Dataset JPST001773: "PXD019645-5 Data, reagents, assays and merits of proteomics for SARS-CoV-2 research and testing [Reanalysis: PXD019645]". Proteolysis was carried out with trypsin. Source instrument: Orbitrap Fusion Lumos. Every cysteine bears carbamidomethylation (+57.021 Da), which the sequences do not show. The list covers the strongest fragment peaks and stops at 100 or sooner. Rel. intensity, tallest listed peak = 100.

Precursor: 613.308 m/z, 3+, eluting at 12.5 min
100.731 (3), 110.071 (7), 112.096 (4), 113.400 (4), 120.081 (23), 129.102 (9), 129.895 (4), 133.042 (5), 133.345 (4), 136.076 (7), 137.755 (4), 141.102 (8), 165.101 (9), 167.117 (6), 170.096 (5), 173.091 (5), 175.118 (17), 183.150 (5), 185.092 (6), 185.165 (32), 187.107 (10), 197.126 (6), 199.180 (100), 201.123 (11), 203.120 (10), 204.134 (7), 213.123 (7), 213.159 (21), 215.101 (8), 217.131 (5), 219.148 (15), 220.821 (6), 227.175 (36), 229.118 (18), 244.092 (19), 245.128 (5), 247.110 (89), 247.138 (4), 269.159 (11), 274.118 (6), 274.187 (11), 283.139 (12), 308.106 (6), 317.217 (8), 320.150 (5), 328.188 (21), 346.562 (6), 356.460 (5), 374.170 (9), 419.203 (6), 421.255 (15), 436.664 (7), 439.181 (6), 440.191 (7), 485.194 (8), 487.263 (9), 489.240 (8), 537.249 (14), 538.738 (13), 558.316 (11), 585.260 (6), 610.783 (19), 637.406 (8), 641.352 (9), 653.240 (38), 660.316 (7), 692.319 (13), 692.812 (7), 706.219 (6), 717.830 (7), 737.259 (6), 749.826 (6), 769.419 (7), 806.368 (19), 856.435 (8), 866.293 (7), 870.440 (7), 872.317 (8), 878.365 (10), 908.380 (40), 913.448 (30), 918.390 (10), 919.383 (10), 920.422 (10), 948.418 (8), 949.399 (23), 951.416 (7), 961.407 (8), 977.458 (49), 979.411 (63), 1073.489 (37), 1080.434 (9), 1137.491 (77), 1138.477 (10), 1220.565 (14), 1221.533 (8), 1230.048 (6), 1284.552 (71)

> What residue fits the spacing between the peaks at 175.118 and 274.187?
The separation is 99.069, consistent with valine (V) at residue mass 99.068.

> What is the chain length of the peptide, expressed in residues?
The peptide is 15 residues long.

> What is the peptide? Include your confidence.
LILDVFCGSQM[Oxidation]HFVR (99%)

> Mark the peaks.
* 110.071 = Imm-H
* 120.081 = Imm-F
* 133.042 = Imm-C(cam)
* 175.118 = y1
* 199.180 = a2
* 227.175 = b2
* 274.187 = y2
* 328.188 = internal LDV
* 421.255 = y3
* 489.240 = y8++
* 558.316 = y4
* 641.352 = y5-CH4SO
* 660.316 = y11-CH4SO++
* 692.319 = y11++
* 717.830 = y12-CH4SO++
* 749.826 = y12++
* 806.368 = y13++
* 977.458 = y8
* 1073.489 = y9-CH4SO
* 1137.491 = y9
* 1220.565 = y10-CH4SO
* 1284.552 = y10